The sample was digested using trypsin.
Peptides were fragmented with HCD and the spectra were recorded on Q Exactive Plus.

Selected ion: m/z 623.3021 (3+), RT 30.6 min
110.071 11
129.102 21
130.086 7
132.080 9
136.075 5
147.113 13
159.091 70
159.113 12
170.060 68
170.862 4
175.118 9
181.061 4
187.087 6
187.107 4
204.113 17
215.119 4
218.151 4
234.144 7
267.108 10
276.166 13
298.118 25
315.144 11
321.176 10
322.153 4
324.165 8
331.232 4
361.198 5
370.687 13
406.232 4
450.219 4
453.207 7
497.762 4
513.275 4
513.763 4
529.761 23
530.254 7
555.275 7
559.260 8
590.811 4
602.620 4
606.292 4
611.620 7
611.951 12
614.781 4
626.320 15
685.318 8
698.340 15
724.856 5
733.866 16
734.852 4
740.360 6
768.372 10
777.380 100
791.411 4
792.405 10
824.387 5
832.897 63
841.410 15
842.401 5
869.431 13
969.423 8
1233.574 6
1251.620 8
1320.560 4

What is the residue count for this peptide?
17 residues.

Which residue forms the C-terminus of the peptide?
K = lysine.

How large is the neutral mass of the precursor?
1866.884 Da, calculated as (m/z − 1.00728) × 3.

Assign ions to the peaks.
- 147.11: y1 +K
- 234.14: y2 +S
- 321.18: y3 +S
- 450.22: y4 +E
- 869.43: y8
- 513.28: y9²⁺ +R
- 1251.62: y11 +PE
- 626.32: y11²⁺
- 698.34: y13²⁺ +GS
- 733.87: y14²⁺ +A
- 777.38: y15²⁺ +S
- 841.41: y16²⁺ +Q
- 315.14: b2 +WQ
- 129.10: y1-H2O
- 130.09: y1-NH3
- 724.86: y14-H2O²⁺
- 768.37: y15-H2O²⁺
- 832.90: y16-NH3²⁺
- 298.12: b2-NH3
- 159.09: immonium W

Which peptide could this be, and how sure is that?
{"WQSAGSPERPPPQESSK": "high"}

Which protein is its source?
N-acetyltransferase domain-containing protein (AXG93_2079s1170, A0A176VS21), residues 244 to 260 (not unique: other genes encoding it, 1).

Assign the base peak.
Peak m/z 777.380 -> y15²⁺: the last 15 residues (SAGSPERPPPQESSK), charge 2+.